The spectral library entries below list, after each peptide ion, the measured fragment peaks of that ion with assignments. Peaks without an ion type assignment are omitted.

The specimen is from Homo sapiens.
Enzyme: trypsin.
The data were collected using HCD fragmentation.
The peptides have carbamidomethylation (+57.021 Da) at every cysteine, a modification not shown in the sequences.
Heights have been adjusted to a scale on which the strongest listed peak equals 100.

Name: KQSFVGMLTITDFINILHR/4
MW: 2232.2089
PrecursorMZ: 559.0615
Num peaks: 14
120.081 28 Imm-F
175.119 25 y1
312.179 27 y2
425.264 30 y3
456.777 51 y7 2+
491.265 16 b4
564.812 60 y9 2+
565.312 65 y9 2+ 13C
647.351 89 b6
652.389 100 y5
778.393 91 b7
912.548 24 y7
1027.562 29 y8
1128.628 76 y9
Match probability: 0.99

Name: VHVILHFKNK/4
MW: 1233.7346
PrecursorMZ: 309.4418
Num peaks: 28
110.072 100 Imm-H
120.081 16 Imm-F
129.103 42 y1-H2O
130.087 11 y1-NH3
147.113 9 y1
209.140 29 a2
223.156 7 int(LH-CO)
237.135 81 b2
244.130 8 y2-NH3
251.151 20 int(LH)
261.156 25 y2
276.171 12 int(FK)
284.674 21 y9 4+
284.925 17 y9 4+ 13C
285.134 12 int(HF)
328.682 11 y5-NH3 2+
336.204 43 b3
337.194 40 y5 2+
350.219 24 b6 2+
379.230 29 y9 3+
389.251 10 y3
393.736 16 y6 2+
449.288 9 b4
450.279 12 y7 2+
463.304 23 int(HVIL)
519.296 9 y4-NH3
536.320 31 y4
673.380 12 y5
Match probability: 0.99

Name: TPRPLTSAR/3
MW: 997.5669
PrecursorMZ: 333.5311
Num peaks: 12
112.087 6 Imm-R-NH3
158.092 8 y1-NH3
175.119 27 y1
246.157 5 y2
299.848 8 y8 3+
355.209 8 b3
400.741 11 y7 2+
434.236 20 y4
440.261 8 y8-H2O 2+
449.268 100 y8 2+
565.342 8 b5
644.373 22 y6
Match probability: 0.99